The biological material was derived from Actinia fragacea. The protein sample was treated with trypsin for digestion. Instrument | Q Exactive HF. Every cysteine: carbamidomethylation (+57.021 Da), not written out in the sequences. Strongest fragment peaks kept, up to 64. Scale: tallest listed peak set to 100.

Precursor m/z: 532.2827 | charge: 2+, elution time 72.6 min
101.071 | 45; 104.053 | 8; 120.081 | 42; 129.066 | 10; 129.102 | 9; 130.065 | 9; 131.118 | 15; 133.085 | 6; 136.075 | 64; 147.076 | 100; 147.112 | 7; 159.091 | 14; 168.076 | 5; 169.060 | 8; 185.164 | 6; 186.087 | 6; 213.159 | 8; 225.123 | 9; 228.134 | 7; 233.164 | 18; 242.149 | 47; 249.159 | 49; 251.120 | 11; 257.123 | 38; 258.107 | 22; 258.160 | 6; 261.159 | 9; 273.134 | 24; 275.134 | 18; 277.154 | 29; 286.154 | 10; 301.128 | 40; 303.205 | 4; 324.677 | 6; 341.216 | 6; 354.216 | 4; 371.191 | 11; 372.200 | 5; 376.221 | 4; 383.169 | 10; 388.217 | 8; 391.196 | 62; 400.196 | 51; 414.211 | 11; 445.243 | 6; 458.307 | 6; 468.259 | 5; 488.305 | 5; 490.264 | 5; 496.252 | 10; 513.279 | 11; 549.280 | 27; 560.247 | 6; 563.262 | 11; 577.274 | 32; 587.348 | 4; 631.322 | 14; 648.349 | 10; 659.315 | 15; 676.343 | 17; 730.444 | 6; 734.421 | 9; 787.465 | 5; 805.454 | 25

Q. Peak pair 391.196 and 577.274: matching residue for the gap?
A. The gap comes to 186.078. The residue that fits is tryptophan (W), residue mass 186.079.

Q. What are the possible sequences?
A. {"YINWVLQGA": "99%"}

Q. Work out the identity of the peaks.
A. immonium Q 101.071; y2-H2O 129.066; immonium Y 136.075; y2 147.076; immonium W 159.091; internal VL-CO 185.164; internal QG 186.087; internal VL 213.159; internal IN 228.134; internal LQ 242.149; a2 249.159; y3-H2O 257.123; y3-NH3 258.107; internal WV-CO 258.160; internal NW-CO 273.134; y3 275.134; b2 277.154; internal WV 286.154; internal NW 301.128; internal VLQ 341.216; y4-NH3 371.191; y4 388.217; b3 391.196; internal NWV 400.196; internal INW 414.211; internal INWV 513.279; a4 549.280; b4-NH3 560.247; b4 577.274; a5 648.349; b5-NH3 659.315; b5 676.343

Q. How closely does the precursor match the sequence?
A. The mass error is +1.0 ppm, as the calculated m/z is 532.2822.